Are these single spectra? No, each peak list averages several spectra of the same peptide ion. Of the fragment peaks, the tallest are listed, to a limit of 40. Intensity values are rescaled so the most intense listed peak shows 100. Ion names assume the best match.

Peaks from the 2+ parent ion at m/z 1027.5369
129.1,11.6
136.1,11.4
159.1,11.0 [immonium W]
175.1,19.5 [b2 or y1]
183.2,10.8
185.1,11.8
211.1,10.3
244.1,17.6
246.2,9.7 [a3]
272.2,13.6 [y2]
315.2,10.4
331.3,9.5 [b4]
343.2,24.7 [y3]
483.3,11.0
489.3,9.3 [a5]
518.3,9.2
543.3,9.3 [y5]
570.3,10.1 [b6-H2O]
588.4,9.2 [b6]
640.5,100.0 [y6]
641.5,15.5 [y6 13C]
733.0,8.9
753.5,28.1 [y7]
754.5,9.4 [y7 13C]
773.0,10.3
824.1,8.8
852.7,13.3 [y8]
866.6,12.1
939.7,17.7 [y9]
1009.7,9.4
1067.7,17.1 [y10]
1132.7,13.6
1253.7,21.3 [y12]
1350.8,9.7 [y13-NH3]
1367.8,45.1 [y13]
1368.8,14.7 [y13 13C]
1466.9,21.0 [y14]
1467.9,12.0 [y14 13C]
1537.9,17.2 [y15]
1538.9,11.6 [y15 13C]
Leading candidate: SSVGWAVNGEQSVIPSIAPR (confidence 0.99)
Formula: C90H144N26O29
Matched intensity: 74%
Backbone bonds with an ion: 13 of 19

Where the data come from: Organism(s): Zea mays. Fragmentation type: HCD. Fragment tolerance: 0.5 m/z.